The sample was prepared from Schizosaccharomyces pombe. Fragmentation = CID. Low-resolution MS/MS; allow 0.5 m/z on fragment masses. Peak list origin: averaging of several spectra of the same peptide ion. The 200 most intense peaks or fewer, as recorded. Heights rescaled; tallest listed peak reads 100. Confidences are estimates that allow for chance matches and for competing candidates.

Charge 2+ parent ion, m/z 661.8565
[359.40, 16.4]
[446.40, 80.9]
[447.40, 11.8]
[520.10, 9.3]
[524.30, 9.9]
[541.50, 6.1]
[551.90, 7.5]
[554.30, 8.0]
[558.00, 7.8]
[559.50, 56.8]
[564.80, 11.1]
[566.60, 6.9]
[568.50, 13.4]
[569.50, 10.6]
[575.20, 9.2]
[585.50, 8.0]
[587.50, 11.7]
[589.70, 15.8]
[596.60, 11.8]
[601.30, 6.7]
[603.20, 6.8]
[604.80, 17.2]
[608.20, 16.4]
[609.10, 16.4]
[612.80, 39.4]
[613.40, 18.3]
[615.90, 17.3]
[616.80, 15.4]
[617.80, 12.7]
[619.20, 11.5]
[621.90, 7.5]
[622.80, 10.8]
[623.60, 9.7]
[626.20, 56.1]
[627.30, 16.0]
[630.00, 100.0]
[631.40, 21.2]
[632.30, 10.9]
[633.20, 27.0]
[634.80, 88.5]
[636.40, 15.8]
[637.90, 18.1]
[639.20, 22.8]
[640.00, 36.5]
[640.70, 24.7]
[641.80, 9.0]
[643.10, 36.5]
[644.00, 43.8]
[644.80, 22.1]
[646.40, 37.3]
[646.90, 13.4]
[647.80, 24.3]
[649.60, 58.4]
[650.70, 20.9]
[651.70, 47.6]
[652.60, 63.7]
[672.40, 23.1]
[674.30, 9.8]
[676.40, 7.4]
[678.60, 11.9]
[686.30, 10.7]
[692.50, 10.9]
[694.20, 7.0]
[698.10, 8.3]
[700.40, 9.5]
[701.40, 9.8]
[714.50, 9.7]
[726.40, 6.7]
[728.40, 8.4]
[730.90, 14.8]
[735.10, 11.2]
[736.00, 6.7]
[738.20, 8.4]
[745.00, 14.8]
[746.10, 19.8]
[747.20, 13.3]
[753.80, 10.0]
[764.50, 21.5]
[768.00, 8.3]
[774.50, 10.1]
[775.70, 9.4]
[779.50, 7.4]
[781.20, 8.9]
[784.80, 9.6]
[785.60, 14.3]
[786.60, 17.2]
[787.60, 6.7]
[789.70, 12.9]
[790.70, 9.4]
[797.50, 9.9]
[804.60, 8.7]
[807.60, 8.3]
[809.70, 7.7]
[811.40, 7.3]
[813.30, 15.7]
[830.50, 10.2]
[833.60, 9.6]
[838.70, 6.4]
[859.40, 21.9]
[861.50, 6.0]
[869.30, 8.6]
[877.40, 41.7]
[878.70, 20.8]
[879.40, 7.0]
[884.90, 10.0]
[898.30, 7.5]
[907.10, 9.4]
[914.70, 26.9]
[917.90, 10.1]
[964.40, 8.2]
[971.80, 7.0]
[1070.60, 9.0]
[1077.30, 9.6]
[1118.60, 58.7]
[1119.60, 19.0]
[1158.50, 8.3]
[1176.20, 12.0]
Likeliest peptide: GM[Oxidation]GM[Oxidation]ELLLSIVK, 0.99
Modified residues: oxidation on M2 and oxidation on M4; Molecular formula: C57H103N13O18S2; Calculated mass: 1321.6985 Da; Matched intensity: 23%; Bond coverage: 7 of 11; Species: Schizosaccharomyces pombe
Annotated peaks: 359.40 [y3 +IVK]; 446.40 [y4 +S]; 559.50 [y5 +L]; 672.40 [y6 +L]; 785.60 [y7 +L]; 914.70 [y8 +E]; 1118.60 [y10 +GM[Oxidation]]; 764.50 [b7]; 877.40 [b8 +L]; 964.40 [b9 +S]; 541.50 [y5-H2O]; 859.40 [b8-H2O]; 652.60 [precursor-H2O^2]; 447.40 [y4 iso1]; 1119.60 [y10 iso1]